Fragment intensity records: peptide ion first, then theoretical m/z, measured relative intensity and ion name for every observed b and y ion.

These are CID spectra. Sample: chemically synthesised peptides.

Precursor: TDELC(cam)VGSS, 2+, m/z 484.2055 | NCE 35
193.0819 ... 3 = y(2)
217.0819 ... 5 = b(2)
250.1034 ... 26 = y(3)
346.1245 ... 6 = b(3)
349.1718 ... 34 = y(4)
459.2086 ... 28 = b(4)
509.2024 ... 32 = y(5)
619.2392 ... 43 = b(5)
622.2865 ... 7 = y(6)
718.3076 ... 100 = b(6)
751.3291 ... 5 = y(7)
775.3291 ... 7 = b(7)
862.3611 ... 22 = b(8)
866.3560 ... 1 = y(8)

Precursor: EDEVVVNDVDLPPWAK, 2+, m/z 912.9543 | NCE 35
374.1194 ... 2 = b(3)
404.2292 ... 3 = y(3)
463.2607 ... 1 = y(8)++
473.1878 ... 5 = b(4)
501.2820 ... 6 = y(4)
572.2562 ... 8 = b(5)
598.3348 ... 100 = y(5)
627.3299 ... 4 = y(11)++
671.3246 ... 12 = b(6)
711.4188 ... 13 = y(6)
726.3983 ... 4 = y(13)++
785.3676 ... 11 = b(7)
790.9196 ... 4 = y(14)++
826.4457 ... 13 = y(7)
848.4330 ... 42 = y(15)++
900.3945 ... 7 = b(8)
925.5142 ... 6 = y(8)
999.4630 ... 4 = b(9)
1040.5411 ... 9 = y(9)
1114.4899 ... 7 = b(10)
1154.5841 ... 22 = y(10)
1227.5740 ... 49 = b(11)
1253.6525 ... 19 = y(11)
1324.6267 ... 2 = b(12)
1352.7208 ... 15 = y(12)
1421.6794 ... 3 = b(13)
1451.7893 ... 1 = y(13)
1580.8319 ... 1 = y(14)
1607.7588 ... 4 = b(14)
1678.7959 ... 4 = b(15)
1695.8589 ... 1 = y(15)

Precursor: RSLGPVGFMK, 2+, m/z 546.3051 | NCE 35
244.1404 ... 6 = b(2)
256.1530 ... 11 = b(5)++
278.1533 ... 25 = y(2)
291.1594 ... 3 = y(5)++
305.6872 ... 3 = b(6)++
334.1979 ... 5 = b(7)++
357.2245 ... 10 = b(3)
368.1965 ... 1 = y(7)++
407.7321 ... 12 = b(8)++
414.2459 ... 10 = b(4)
425.2217 ... 12 = y(3)
468.2546 ... 6 = y(9)++
473.2524 ... 11 = b(9)++
482.2432 ... 40 = y(4)
511.2987 ... 10 = b(5)
581.3116 ... 5 = y(5)
610.3671 ... 39 = b(6)
667.3886 ... 46 = b(7)
678.3643 ... 6 = y(6)
735.3858 ... 23 = y(7)
814.4570 ... 100 = b(8)
848.4698 ... 14 = y(8)
935.5019 ... 21 = y(9)
945.4975 ... 81 = b(9)

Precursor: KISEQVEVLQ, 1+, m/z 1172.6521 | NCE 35
329.2183 ... 1 = b(3)
359.2289 ... 1 = y(3)
458.2609 ... 1 = b(4)
488.2715 ... 1 = y(4)
586.3195 ... 2 = b(5)
587.3399 ... 1 = y(5)
685.3879 ... 10 = b(6)
715.3985 ... 2 = y(6)
814.4305 ... 13 = b(7)
844.4411 ... 1 = y(7)
913.4989 ... 54 = b(8)
931.4731 ... 1 = y(8)
1026.5830 ... 100 = b(9)
1044.5571 ... 2 = y(9)

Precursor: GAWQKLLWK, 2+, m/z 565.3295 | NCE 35
280.1837 ... 1 = y(4)++
286.1530 ... 1 = b(5)++
315.1452 ... 27 = b(3)
333.1921 ... 34 = y(2)
344.2312 ... 1 = y(5)++
399.2371 ... 3 = b(7)++
408.2605 ... 1 = y(6)++
443.2037 ... 8 = b(4)
446.2762 ... 22 = y(3)
492.2767 ... 4 = b(8)++
501.3002 ... 100 = y(7)++
536.8187 ... 12 = y(8)++
559.3602 ... 23 = y(4)
571.2987 ... 2 = b(5)
684.3828 ... 20 = b(6)
687.4552 ... 37 = y(5)
797.4669 ... 50 = b(7)
815.5138 ... 31 = y(6)
983.5461 ... 35 = b(8)
1001.5931 ... 10 = y(7)
1072.6302 ... 1 = y(8)

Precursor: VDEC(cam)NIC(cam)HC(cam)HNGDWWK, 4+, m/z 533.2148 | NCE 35
167.0997 ... 1 = y(2)++
215.1026 ... 10 = b(2)
260.1393 ... 1 = y(3)++
314.8121 ... 1 = y(7)+++
333.1921 ... 1 = y(2)
344.1452 ... 1 = b(3)
346.1635 ... 1 = y(5)++
403.1850 ... 1 = y(6)++
467.1855 ... 3 = y(10)+++
471.7145 ... 2 = y(7)++
480.5132 ... 4 = b(11)+++
499.5203 ... 3 = b(12)+++
514.6998 ... 3 = b(8)++
519.2714 ... 5 = y(3)
537.8626 ... 1 = b(13)+++
542.8945 ... 1 = y(12)+++
551.7298 ... 1 = y(8)++
594.7151 ... 1 = b(9)++
618.2188 ... 2 = b(5)
620.2593 ... 5 = y(9)++
634.2984 ... 14 = y(4)
639.2522 ... 100 = y(14)+++
661.9155 ... 2 = b(15)+++
663.2446 ... 3 = b(10)++
691.3198 ... 3 = y(5)
700.2746 ... 10 = y(10)++
720.2661 ... 2 = b(11)++
731.3029 ... 1 = b(6)
748.7769 ... 1 = b(12)++
756.8166 ... 4 = y(11)++
805.3628 ... 2 = y(6)
806.2903 ... 1 = b(13)++
813.8381 ... 1 = y(12)++
891.3335 ... 1 = b(7)
942.4217 ... 1 = y(7)
1102.4523 ... 1 = y(8)
1325.4819 ... 1 = b(10)

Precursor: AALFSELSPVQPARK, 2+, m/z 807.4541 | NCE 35
256.1656 ... 4 = b(3)
303.2139 ... 2 = y(2)
374.2510 ... 2 = y(3)
398.2454 ... 1 = y(7)++
403.2340 ... 4 = b(4)
471.3038 ... 51 = y(4)
490.2660 ... 4 = b(5)
498.3035 ... 2 = y(9)++
562.8248 ... 2 = y(10)++
599.3624 ... 20 = y(5)
606.3408 ... 10 = y(11)++
619.3086 ... 12 = b(6)
679.8750 ... 23 = y(12)++
698.4308 ... 5 = y(6)
732.3926 ... 16 = b(7)
734.4014 ... 5 = b(14)++
736.4170 ... 25 = y(13)++
771.9355 ... 5 = y(14)++
795.4835 ... 100 = y(7)
819.4247 ... 9 = b(8)
882.5156 ... 85 = y(8)
916.4775 ... 2 = b(9)
995.5997 ... 41 = y(9)
1015.5459 ... 6 = b(10)
1124.6422 ... 16 = y(10)
1143.6045 ... 9 = b(11)
1211.6743 ... 25 = y(11)
1240.6572 ... 1 = b(12)
1311.6943 ... 2 = b(13)
1358.7427 ... 7 = y(12)
1467.7954 ... 4 = b(14)
1471.8268 ... 1 = y(13)